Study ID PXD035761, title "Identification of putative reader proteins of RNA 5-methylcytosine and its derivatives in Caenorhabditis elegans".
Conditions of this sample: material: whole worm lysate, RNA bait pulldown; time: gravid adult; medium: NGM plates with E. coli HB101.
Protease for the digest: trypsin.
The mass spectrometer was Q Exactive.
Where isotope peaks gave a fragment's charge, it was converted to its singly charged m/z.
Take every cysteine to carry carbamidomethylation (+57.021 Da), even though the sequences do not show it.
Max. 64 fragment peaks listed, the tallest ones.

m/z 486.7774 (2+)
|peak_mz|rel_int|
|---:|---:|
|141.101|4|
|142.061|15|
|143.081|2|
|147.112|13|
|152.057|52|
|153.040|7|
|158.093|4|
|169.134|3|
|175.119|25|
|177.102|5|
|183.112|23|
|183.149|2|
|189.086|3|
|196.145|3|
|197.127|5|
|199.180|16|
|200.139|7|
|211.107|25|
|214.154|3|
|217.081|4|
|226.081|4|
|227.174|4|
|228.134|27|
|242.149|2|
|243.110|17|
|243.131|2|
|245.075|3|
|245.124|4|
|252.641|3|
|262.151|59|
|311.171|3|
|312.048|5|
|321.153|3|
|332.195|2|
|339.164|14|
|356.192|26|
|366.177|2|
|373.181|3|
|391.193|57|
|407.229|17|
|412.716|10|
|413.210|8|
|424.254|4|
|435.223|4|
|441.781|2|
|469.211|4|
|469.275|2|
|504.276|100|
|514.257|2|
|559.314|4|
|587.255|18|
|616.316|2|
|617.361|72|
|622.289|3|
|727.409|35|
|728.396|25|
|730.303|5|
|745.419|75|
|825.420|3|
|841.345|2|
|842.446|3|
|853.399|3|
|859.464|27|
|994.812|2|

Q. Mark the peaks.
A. 175.119 = y1+; 262.151 = y2+; 391.193 = y3+; 504.276 = y4+; 252.641 = y4++; 617.361 = y5+; 745.419 = y6+; 859.464 = y7+; 228.134 = b2+; 356.192 = b3+; 469.275 = b4+; 158.093 = y1-NH3+; 245.124 = y2-NH3+; 373.181 = y3-H2O+; 727.409 = y6-H2O+; 728.396 = y6-NH3+; 211.107 = b2-NH3+; 339.164 = b3-NH3+; 200.139 = a2+; 189.086 = ES-CO internal; 199.180 = LI-CO internal; 214.154 = QL-CO internal; 217.081 = ES internal; 227.174 = LI internal; 242.149 = QL internal; 243.110 = NQ internal; 243.131 = IE internal

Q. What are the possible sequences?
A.
1) LNQLIESR (firm)

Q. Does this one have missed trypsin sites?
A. None were missed.

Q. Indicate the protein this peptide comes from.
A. Mediator of RNA polymerase II transcription subunit 14 (rgr-1, Q03570), residues 255 to 262.

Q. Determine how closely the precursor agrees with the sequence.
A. The calculated value is m/z 486.7773, and the resulting error is +0.3 ppm.